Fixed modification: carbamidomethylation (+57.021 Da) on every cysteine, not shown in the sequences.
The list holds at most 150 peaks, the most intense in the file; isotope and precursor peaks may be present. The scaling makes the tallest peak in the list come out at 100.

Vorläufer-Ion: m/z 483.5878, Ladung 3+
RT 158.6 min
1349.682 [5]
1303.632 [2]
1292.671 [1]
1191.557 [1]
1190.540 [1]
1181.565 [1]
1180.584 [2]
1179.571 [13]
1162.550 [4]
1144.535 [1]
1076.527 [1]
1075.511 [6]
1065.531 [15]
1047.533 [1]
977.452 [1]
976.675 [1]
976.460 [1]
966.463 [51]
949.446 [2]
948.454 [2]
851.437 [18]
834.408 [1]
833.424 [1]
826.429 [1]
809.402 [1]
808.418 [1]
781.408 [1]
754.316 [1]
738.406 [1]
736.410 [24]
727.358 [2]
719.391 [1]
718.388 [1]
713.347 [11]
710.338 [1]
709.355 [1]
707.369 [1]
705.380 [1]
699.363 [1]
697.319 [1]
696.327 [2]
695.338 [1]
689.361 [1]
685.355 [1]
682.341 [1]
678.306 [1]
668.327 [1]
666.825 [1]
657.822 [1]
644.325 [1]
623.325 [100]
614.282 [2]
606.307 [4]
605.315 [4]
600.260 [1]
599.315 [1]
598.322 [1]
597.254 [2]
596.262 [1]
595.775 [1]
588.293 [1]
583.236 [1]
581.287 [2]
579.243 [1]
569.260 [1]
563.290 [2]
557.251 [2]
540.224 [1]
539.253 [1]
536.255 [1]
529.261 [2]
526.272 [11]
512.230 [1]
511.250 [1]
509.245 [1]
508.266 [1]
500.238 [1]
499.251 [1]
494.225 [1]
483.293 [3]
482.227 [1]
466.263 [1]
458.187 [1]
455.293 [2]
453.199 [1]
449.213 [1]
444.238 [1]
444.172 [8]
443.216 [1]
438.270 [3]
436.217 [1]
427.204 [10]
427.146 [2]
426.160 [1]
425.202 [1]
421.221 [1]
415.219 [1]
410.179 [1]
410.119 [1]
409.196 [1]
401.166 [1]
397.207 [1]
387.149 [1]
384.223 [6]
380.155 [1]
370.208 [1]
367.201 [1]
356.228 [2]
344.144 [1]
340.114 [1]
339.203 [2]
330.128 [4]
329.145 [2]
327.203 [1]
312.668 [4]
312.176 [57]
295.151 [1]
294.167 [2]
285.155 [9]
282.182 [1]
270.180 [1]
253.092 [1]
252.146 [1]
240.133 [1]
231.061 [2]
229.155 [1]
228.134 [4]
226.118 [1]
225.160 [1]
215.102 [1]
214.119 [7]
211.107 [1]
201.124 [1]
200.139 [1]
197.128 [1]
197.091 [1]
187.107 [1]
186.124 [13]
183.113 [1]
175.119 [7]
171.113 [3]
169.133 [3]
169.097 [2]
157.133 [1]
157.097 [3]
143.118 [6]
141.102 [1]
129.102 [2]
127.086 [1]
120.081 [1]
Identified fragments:
175.119,y1
312.176,y2
427.204,y3
526.272,y4
623.325,y5
736.410,y6
851.437,y7
966.463,y8
1065.531,y9
1179.571,y10
1349.682,y12
157.097,b2
270.180,b3
384.223,b4
598.322,b6
713.347,b7
826.429,b8
294.167,y2-H2O
295.151,y2-NH3
409.196,y3-H2O
410.179,y3-NH3
508.266,y4-H2O
509.245,y4-NH3
605.315,y5-H2O
833.424,y7-H2O
834.408,y7-NH3
948.454,y8-H2O
1162.550,y10-NH3
666.825,y12-NH3++
367.201,b4-NH3
466.263,b5-NH3
581.287,b6-NH3
695.338,b7-H2O
808.418,b8-H2O
809.402,b8-NH3
129.102,a2
356.228,a4
685.355,a7
143.118,internal-GI-CO
169.133,internal-PV-CO
171.113,internal-GI
186.124,internal-NV-CO
187.107,internal-VD-CO
197.128,internal-PV
200.139,internal-IN-CO
214.119,internal-NV
215.102,internal-VD
228.134,internal-IN
231.061,internal-DD
253.092,internal-DH
285.155,internal-GIN
327.203,internal-INV
329.145,internal-NVD
330.128,internal-VDD
344.144,internal-DDL
443.216,internal-VDDL
444.172,internal-NVDD
449.213,internal-PVDH
1180.584,y10 isotope
Sequence: VGINVDDLPVDHR 0.99
Molecular formula: C62H101N19O21
Intensity explained: 82%
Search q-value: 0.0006
Protein: Pyridoxal 5'-phosphate synthase subunit PdxS (pdxS, A0A6N2TR99)
Protein positions: 282-294
Organism: Schaalia odontolytica

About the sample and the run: Species sampled: Schaalia odontolytica. Conditions of this sample: material: cell wall; medium: brain heart infusion (BHI) broth; time: 24 h growth; extract: mutanolysin-released cell wall proteins. Protease: trypsin. Instrument of acquisition: Orbitrap Fusion.